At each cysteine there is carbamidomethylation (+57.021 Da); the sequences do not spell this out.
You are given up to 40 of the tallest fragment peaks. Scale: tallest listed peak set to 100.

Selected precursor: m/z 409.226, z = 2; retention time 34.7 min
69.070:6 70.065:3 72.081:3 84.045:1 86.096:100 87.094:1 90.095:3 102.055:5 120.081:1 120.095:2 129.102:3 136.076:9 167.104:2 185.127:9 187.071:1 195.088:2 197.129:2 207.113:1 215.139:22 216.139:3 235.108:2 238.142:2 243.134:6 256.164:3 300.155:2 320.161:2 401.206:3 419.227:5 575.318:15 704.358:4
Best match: IEGVYAR(+10), probability 99%
PTMs: a heavy SILAC label on R7
Formula: C30[13C]6H58N6[15N]4O11
Bond coverage: 6 of 6
Source protein: Large ribosomal subunit protein eL33 (RPL35A, P18077)
Taxon: Homo sapiens
Observed mass: 816.437 Da
Fragment assignments: {"V immonium": 72.08, "E-H2O immonium": 84.05, "L/I immonium": 86.10, "E immonium": 102.06, "Y immonium": 136.08, "y1": 185.13, "internal EG": 187.07, "internal YA-CO": 207.11, "a2": 215.14, "internal YA": 235.11, "b2": 243.13, "y2": 256.16, "b3": 300.16, "internal GVY": 320.16, "y3": 419.23, "y5": 575.32, "y6": 704.36}

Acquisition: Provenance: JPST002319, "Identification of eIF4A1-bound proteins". The specimen is from Homo sapiens. The study identifies proteins bound to the translation initiation factor eIF4A1 in HEK293 cells. Lysates from unlabelled naive cells and heavy-labelled cells expressing SBP-tagged eIF4A1 were subjected to streptavidin pulldown and pooled for a single SILAC LC-MS/MS analysis. Conditions of this sample: strain: HEK293; material: cells; extract: streptavidin pulldown; silac mix: light naive cells vs heavy SBP-tagged eIF4A1-expressing cells. Digestion: trypsin. For these measurements the instrument was Q Exactive.